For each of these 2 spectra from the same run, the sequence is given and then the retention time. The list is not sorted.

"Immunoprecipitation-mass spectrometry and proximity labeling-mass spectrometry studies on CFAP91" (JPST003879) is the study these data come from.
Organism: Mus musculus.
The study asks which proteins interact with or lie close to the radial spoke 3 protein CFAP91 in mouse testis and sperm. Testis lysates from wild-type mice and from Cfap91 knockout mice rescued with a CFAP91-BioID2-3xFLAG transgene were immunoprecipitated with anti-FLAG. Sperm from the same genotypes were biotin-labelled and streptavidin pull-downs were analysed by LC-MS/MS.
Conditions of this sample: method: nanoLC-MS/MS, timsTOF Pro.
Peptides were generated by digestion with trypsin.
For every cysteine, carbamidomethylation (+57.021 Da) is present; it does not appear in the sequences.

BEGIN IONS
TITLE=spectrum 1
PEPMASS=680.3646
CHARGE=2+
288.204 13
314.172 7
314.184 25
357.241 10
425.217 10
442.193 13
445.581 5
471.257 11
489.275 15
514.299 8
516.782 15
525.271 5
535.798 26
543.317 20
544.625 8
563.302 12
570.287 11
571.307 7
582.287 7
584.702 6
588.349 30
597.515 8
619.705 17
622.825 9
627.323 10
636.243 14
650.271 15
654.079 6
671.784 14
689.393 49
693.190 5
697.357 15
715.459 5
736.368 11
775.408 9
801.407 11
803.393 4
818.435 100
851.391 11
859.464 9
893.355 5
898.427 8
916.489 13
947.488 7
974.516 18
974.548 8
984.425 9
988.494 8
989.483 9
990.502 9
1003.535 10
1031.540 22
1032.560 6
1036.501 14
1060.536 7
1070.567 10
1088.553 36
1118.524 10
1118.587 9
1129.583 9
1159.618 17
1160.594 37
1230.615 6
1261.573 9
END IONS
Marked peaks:
288.20: y2 +LR
489.28: y4 +SN
588.35: y5 +V
689.39: y6 +T
818.44: y7 +E
974.52: y9 +GV
1031.54: y10 +G
1088.55: y11 +G
1159.62: y12 +A
801.41: y7-NH3
1070.57: y11-H2O
571.31: y12-H2O(2+)
425.22: b6-H2O
Proposed sequence: TVAGGGVETVSNLR [99%]
RT (min): 7.8

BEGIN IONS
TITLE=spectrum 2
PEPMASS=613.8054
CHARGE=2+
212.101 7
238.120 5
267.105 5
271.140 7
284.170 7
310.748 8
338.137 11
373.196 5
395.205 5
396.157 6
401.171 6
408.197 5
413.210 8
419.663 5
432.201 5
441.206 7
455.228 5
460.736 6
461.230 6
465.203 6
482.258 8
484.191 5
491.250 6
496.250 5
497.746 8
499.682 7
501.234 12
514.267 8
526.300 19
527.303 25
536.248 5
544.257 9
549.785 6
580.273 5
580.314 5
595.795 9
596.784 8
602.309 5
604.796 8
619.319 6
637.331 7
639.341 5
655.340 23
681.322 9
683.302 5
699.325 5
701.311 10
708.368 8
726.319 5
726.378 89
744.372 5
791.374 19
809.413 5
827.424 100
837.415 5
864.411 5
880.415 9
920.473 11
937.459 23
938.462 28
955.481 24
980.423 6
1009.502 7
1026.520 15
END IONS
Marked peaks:
284.17: y2 +HK
413.21: y3 +E
526.30: y4 +L
655.34: y5 +E
726.38: y6 +A
827.42: y7 +T
955.48: y8 +Q
1026.52: y9 +A
501.23: b5
701.31: b7 +AE
395.21: y3-H2O
637.33: y5-H2O
708.37: y6-H2O
809.41: y7-H2O
937.46: y8-H2O
938.46: y8-NH3
1009.50: y9-NH3
683.30: b7-H2O
604.80: precursor-H2O(2+)
271.14: int. AAQ
Proposed sequence: EAAQTAELEHK [99%]
RT (min): 2.4